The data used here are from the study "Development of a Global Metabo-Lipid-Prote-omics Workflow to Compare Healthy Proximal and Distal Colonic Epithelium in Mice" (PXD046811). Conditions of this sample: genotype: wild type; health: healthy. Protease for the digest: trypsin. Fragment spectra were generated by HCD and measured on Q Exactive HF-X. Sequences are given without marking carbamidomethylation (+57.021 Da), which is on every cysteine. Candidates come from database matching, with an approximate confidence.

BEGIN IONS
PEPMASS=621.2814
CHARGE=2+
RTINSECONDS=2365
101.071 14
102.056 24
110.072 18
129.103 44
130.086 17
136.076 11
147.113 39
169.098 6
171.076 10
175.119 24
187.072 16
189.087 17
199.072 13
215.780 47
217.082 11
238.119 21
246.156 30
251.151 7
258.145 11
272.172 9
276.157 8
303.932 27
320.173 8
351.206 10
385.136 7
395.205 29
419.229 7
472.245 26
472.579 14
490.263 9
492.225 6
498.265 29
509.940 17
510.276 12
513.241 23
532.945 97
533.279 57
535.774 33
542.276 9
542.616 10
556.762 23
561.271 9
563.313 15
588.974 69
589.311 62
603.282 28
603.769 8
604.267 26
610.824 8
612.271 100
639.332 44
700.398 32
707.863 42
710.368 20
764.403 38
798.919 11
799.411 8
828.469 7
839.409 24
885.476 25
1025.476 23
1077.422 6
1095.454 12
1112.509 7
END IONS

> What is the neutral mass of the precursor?
Neutral mass = 2 × (m/z − 1.00728) = 1240.548 Da.

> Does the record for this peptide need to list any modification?
The answer is no.

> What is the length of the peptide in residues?
Residue count: 10.

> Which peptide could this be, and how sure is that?
1) ESGEEFRMEK: very likely

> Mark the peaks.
{"147.113": "y(1)", "276.157": "y(2)", "710.368": "y(5)", "839.409": "y(6)", "1025.476": "y(8)", "513.241": "y(8)²⁺", "1112.509": "y(9)", "556.762": "y(9)²⁺", "217.082": "b(2)", "1095.454": "b(9)", "129.103": "y(1)-H2O", "130.086": "y(1)-NH3", "258.145": "y(2)-H2O", "199.072": "b(2)-H2O", "385.136": "b(4)-H2O", "102.056": "a(1)", "189.087": "a(2)", "612.271": "precursor-H2O²⁺"}
Likely also present: LDQGGAPLAGTNK [z=2] - y(4) 419.229, y(5) 490.263, y(7) 700.398, y(10) 885.476